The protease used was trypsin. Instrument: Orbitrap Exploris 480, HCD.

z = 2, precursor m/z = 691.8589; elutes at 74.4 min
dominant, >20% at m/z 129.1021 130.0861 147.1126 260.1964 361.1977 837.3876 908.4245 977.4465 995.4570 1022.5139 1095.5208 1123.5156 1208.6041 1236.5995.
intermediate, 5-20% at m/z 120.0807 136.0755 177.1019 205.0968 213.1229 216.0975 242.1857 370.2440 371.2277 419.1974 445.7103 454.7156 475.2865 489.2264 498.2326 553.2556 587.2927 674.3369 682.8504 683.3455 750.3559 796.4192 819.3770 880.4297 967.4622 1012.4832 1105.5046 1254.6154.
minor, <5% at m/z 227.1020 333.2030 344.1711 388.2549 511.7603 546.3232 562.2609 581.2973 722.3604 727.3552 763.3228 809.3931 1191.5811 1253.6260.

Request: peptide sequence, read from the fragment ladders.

Precursor (2+) at m/z 691.8589: neutral mass 1381.703 Da.

From a start of water plus a proton (19.018), the y ions read from the C-terminal end:
y1 147.1126: +128.0948 = K
y2 260.1964: +113.0838 = L/I
y3 388.2549: +128.0585 = Q
y4 475.2865: +87.0316 = S
y5 546.3232: +71.0367 = A
y7 796.4192: +250.0960 = possibly C + F, or S + Y (order not shown)
y9 1022.5139: +226.0947 = possibly E + P (order not shown)
Delta mass, final y ion to intact peptide (MH+): 360.20 = a stretch of undetermined residues

b ladder, starting at 1.007 for a proton, read from the N-terminus:
b2 205.0968: +204.0895 = possibly F + G (order not shown)
b3 361.1977: +156.1009 = R
b5 587.2927: +226.0950 = possibly E + P (order not shown)
b6 750.3559: +163.0632 = Y
b7 837.3876: +87.0317 = S
b8 908.4245: +71.0369 = A
b9 995.4570: +87.0325 = S
b10 1123.5156: +128.0586 = Q
b11 1236.5995: +113.0839 = L/I
Spacing between the final b ion and MH+ minus water: 128.10 = K

Putting the steps together: {204.0895}R{226.0950}YSASQLK. This is not a full sequence. Each L may be isoleucine.

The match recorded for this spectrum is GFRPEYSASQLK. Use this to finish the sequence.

GF weighs 204.090, for the gap of 204.0895.
PE weighs 226.095, for the gap of 226.0950.
Whole peptide: calculated 1381.699 Da, measured 1381.703.

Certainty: 0.99
Fragment assignments:
  1123.5156 b10
  147.1126 y1
  129.1021 y1-H2O
  1208.6041 a11
  1095.5208 a10
  995.4570 b9
  908.4245 b8
  260.1964 y2
  130.0861 y1-NH3
  1236.5995 b11
  361.1977 b3
  977.4465 b9-H2O
  1022.5139 y9
  837.3876 b7
  880.4297 a8
  750.3559 b6
  967.4622 a9
  683.3455 prec-NH3++
  587.2927 b5
  216.0975 int SQ
  177.1019 a2
  498.2326 b9++
  454.7156 b8++
  445.7103 b8-H2O++
  489.2264 b9-H2O++
  371.2277 y3-NH3
  682.8504 prec-H2O++
  136.0755 imm Y
  819.3770 b7-H2O
  475.2865 y4
  242.1857 y2-H2O
  419.1974 b7++
  370.2440 y3-H2O
  120.0807 imm F
  796.4192 y7
  205.0968 b2
  1105.5046 b10-H2O
  553.2556 b10-H2O++
  388.2549 y3
  562.2609 b10++
  333.2030 a3
  227.1020 int PE
  511.7603 y9++
  581.2973 y10-NH3++
  809.3931 a7
  546.3232 y5
  344.1711 b3-NH3
  722.3604 a6